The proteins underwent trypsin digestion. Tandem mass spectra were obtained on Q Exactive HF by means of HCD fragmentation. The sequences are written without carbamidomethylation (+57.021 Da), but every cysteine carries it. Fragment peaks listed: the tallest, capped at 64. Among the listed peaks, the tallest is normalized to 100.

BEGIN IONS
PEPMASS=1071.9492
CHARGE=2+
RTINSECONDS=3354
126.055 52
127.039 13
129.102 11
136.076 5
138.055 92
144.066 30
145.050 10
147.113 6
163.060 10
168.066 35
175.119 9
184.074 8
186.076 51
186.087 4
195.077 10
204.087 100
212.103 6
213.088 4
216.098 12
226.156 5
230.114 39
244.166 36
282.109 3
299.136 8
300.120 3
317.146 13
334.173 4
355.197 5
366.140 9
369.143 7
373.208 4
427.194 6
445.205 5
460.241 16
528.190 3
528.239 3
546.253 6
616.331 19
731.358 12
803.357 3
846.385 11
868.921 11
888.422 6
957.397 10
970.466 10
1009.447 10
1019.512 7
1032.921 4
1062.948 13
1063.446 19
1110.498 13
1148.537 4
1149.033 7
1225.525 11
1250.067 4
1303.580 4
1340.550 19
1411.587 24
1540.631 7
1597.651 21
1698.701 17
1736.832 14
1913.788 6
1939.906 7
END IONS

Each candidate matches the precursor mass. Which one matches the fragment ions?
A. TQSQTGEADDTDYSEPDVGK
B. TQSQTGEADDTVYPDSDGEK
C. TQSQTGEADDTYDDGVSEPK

Choose C, TQSQTGEADDTYDDGVSEPK. How many b and y ions match? 17 for A, 16 for B and 22 for C.

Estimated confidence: 0.99
Annotated peaks: {"y1": 147.113, "y2": 244.166, "y3": 373.208, "y4": 460.241, "y6": 616.331, "y7": 731.358, "y8": 846.385, "y9": 1009.447, "y10": 1110.498, "y11": 1225.525, "y12": 1340.550, "y13": 1411.587, "y14": 1540.631, "y15": 1597.651, "y16": 1698.701, "y18": 1913.788, "y18^2": 957.397, "b2": 230.114, "b3": 317.146, "b4": 445.205, "b5": 546.253, "b8": 803.357, "y1-18": 129.102, "y2-18": 226.156, "y3-18": 355.197, "b2-18": 212.103, "b2-17": 213.088, "b3-18": 299.136, "b3-17": 300.120, "b4-18": 427.194, "b5-18": 528.239, "precursor-18^2": 1062.948, "precursor-17^2": 1063.446, "int QS": 216.098, "immonium Y": 136.076}